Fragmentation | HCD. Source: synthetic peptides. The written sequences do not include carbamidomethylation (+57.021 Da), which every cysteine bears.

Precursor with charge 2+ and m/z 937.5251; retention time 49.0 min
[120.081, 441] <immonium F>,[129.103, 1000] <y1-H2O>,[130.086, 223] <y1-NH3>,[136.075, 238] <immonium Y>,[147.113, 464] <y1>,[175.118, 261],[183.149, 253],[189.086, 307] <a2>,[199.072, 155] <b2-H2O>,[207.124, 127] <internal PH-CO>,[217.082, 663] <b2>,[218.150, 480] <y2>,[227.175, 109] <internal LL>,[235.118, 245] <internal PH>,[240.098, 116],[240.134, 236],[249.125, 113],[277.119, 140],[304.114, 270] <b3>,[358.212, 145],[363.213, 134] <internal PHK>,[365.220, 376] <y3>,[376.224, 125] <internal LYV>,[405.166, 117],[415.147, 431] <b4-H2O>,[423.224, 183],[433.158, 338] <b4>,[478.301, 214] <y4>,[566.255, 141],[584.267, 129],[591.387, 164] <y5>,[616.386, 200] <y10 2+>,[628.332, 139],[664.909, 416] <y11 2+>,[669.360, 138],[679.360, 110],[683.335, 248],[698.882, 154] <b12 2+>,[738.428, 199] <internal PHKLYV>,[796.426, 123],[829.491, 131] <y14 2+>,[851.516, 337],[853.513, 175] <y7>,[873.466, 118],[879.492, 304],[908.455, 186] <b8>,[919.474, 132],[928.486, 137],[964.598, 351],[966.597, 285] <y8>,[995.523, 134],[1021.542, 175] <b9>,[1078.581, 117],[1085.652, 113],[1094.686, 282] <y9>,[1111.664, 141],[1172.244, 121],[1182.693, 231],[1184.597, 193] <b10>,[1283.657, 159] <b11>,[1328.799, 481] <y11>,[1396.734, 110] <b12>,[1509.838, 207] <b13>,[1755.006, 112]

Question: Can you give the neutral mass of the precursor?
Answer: The m/z less the proton mass (1.00728), all multiplied by 2, is 1873.036 Da.

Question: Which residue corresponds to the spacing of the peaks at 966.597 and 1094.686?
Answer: With a residue mass of 128.095, lysine (K) matches the gap of 128.089.

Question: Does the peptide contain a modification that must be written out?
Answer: No.

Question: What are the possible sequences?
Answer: SESELPHKLYVLLFAK, probability 99%

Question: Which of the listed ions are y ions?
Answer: y1, y2, y3, y4, y5, y7, y8, y9, y10, y11 and y14.

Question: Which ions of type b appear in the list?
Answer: b2, b3, b4, b8, b9, b10, b11, b12 and b13.